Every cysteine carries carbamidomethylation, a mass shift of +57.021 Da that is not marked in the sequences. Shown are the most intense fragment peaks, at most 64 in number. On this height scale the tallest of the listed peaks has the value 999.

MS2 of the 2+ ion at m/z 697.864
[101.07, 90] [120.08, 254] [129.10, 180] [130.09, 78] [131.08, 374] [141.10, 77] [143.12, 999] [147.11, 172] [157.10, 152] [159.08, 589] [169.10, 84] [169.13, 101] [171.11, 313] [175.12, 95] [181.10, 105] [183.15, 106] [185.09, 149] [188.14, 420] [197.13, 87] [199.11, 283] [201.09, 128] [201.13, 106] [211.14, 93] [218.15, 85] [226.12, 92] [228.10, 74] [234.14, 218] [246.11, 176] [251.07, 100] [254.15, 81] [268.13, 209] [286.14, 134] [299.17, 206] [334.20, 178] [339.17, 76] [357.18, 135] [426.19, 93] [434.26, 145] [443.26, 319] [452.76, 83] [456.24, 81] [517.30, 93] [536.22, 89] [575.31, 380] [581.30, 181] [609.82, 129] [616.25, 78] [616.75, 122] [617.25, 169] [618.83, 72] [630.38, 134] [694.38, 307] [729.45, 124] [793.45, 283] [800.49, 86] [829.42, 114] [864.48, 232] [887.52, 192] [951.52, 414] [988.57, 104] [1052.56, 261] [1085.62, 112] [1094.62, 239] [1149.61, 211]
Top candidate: SASPTSAVLM[Oxidation]SLSK
P(correct): 0.99
Mods: oxidation on M10
Molecular formula: C58H103N15O22S
Matched intensity: 51%
Bond coverage: 11 of 13
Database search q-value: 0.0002
From protein: CHCH domain-containing protein (D9Q98_000742, A0A9D4Z1G2)
Species: Chlorella vulgaris
Measured neutral mass: 1393.713 Da
What each peak is:
[101.07, 90] [n/a] [120.08, 254] [n/a] [129.10, 180] [y1-H2O] [130.09, 78] [y1-NH3] [131.08, 374] [a2] [141.10, 77] [n/a] [143.12, 999] [n/a] [147.11, 172] [y1] [157.10, 152] [n/a] [159.08, 589] [b2] [169.10, 84] [n/a] [169.13, 101] [n/a] [171.11, 313] [n/a] [175.12, 95] [n/a] [181.10, 105] [n/a] [183.15, 106] [n/a] [185.09, 149] [n/a] [188.14, 420] [n/a] [197.13, 87] [n/a] [199.11, 283] [n/a] [201.09, 128] [n/a] [201.13, 106] [n/a] [211.14, 93] [n/a] [218.15, 85] [n/a] [226.12, 92] [n/a] [228.10, 74] [b3-H2O] [234.14, 218] [y2] [246.11, 176] [b3] [251.07, 100] [n/a] [254.15, 81] [n/a] [268.13, 209] [int SPT-H2O] [286.14, 134] [int SPT] [299.17, 206] [n/a] [334.20, 178] [n/a] [339.17, 76] [n/a] [357.18, 135] [int ASPT] [426.19, 93] [b5-H2O] [434.26, 145] [y4] [443.26, 319] [n/a] [452.76, 83] [n/a] [456.24, 81] [int PTSAV] [517.30, 93] [y5-CH4SO] [536.22, 89] [n/a] [575.31, 380] [y11^2+] [581.30, 181] [y5] [609.82, 129] [y12-H2O^2+] [616.25, 78] [n/a] [616.75, 122] [n/a] [617.25, 169] [n/a] [618.83, 72] [y12^2+] [630.38, 134] [y6-CH4SO] [694.38, 307] [y6] [729.45, 124] [y7-CH4SO] [793.45, 283] [y7] [800.49, 86] [y8-CH4SO] [829.42, 114] [n/a] [864.48, 232] [y8] [887.52, 192] [y9-CH4SO] [951.52, 414] [y9] [988.57, 104] [y10-CH4SO] [1052.56, 261] [y10] [1085.62, 112] [y11-CH4SO] [1094.62, 239] [n/a] [1149.61, 211] [y11]

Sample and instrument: Taxon: Chlorella vulgaris. Recorded for this sample: material: whole cells; treatment: spark discharge; extract: pellet; time: directly processed. The digesting enzyme was trypsin. Instrument: Q Exactive, HCD.